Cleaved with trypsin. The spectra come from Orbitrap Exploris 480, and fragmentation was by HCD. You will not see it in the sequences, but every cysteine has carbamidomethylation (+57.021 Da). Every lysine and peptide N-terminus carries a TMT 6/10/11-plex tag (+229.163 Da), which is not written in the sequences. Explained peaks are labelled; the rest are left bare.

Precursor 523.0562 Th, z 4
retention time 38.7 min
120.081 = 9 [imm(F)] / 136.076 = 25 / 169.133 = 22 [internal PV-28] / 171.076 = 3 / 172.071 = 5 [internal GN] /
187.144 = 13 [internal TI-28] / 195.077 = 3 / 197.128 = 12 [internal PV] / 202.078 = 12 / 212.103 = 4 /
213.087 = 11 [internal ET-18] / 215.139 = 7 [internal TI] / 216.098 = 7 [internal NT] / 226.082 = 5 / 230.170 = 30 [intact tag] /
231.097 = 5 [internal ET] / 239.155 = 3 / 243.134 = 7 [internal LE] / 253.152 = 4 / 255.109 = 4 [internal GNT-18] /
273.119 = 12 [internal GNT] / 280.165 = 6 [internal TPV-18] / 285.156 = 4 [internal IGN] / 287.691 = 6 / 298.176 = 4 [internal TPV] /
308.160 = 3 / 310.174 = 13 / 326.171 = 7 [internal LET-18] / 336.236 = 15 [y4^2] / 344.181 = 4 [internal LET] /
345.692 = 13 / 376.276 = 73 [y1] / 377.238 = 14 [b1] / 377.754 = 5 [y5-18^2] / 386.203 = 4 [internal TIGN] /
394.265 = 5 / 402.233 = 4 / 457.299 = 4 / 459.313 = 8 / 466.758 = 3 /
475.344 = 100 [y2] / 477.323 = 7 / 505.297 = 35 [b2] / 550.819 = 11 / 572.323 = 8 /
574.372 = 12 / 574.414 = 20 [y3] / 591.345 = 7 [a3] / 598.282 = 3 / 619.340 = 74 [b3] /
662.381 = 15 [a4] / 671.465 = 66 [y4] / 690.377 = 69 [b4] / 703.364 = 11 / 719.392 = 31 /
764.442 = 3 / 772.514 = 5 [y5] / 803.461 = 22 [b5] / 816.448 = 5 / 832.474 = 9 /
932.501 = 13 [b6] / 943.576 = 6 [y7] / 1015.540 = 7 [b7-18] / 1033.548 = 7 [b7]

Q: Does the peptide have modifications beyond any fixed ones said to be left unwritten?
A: None to report.

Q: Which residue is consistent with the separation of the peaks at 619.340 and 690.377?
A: Observed 71.037, residue mass 71.037, matched to alanine (A).

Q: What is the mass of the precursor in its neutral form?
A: (m/z − 1.00728) × 4 = 2088.196 Da.

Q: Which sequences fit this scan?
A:
- FQNALETIGNTPVVK (prob. 99%)

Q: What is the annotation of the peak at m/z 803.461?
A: m/z 803.461, ion b5, the first 5 residues (FQNAL), charge 1+.

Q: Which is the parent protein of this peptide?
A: Cysteine synthase (cysK, A0A411DL67, Chryseobacterium indologenes), residues 3 to 17.

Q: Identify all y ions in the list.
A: y1, y2, y3, y4, y5 and y7.

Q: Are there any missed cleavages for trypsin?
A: The peptide contains none.